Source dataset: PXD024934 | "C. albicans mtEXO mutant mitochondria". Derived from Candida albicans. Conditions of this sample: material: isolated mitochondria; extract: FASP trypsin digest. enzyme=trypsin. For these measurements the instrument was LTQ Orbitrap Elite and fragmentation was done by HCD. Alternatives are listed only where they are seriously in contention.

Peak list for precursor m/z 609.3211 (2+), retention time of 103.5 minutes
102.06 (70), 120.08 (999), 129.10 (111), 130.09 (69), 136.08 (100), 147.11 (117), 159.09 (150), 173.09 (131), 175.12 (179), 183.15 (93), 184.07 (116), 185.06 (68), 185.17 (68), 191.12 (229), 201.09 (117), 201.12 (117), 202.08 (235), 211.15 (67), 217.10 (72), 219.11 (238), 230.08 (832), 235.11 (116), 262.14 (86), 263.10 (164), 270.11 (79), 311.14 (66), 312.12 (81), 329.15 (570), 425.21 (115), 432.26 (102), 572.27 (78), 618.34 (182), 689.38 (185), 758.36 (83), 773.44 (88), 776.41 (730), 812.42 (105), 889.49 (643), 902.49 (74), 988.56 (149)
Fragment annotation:
ion	m/z
y1	175.12
y4	432.26
y5	618.34
y6	689.38
y7	776.41
y8	889.49
y9	988.56
b2	230.08
b3	329.15
b3-H2O	311.14
b3-NH3	312.12
b4-NH3	425.21
a2	202.08
int LS	201.12
imm. W	159.09
Peptide call: NDVLSAWSGIR - firm
Modifications: none; Molecular formula: C53H84N16O17; Calculated mass: 1216.6200 Da; Error: +6.2 ppm; Bond coverage: 7 of 10; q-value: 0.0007; From protein: Glycerol-3-phosphate dehydrogenase (GUT2, A0A1D8PMP1); Position in protein: 393-403; Organism: Candida albicans; Measured neutral mass: 1216.628 Da; Order taken from the database: N1-D2, S8-I10